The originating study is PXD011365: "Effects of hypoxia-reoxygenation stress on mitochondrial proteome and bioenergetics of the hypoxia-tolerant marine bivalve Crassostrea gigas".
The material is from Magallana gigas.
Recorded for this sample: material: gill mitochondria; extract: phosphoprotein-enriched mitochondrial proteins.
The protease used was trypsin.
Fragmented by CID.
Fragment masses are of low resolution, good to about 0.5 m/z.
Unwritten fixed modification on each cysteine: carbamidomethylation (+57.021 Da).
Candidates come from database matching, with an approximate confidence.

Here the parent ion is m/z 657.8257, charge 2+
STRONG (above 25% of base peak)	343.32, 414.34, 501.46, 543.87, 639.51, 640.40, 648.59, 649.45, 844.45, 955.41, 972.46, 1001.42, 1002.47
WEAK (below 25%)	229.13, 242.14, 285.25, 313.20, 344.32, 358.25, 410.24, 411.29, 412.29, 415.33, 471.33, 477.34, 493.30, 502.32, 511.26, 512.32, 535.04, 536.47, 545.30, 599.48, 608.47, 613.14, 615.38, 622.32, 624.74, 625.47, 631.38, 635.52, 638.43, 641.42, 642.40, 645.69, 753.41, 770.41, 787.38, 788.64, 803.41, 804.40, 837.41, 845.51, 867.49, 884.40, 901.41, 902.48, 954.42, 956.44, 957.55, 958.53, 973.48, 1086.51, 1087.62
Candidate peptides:
- VEELGQNMAPAR: 99%
Monoisotopic mass: 1313.6398 Da
Matched intensity: 56%
Fragment annotation:
229.13 → b_2+
343.32 → y_3+
358.25 → b_3+
414.34 → y_4+
415.33 → y_4+ iso1
471.33 → b_4+
511.26 → b_5-NH3+
543.87 → y_10++
545.30 → y_5+
599.48 → y_11-H2O++
608.47 → y_11++
638.43 → b_6-H2O+
648.59 → parent-H2O++
753.41 → b_7-NH3+
770.41 → b_7+
787.38 → y_7+
844.45 → y_8+
845.51 → y_8+ iso1
884.40 → b_8-NH3+
901.41 → b_8+
902.48 → b_8+ iso1
954.42 → b_9-H2O+
955.41 → b_9-NH3+
956.44 → b_9-NH3+ iso1
957.55 → y_9+
958.53 → y_9+ iso1
972.46 → b_9+
973.48 → b_9+ iso1
1086.51 → y_10+
1087.62 → y_10+ iso1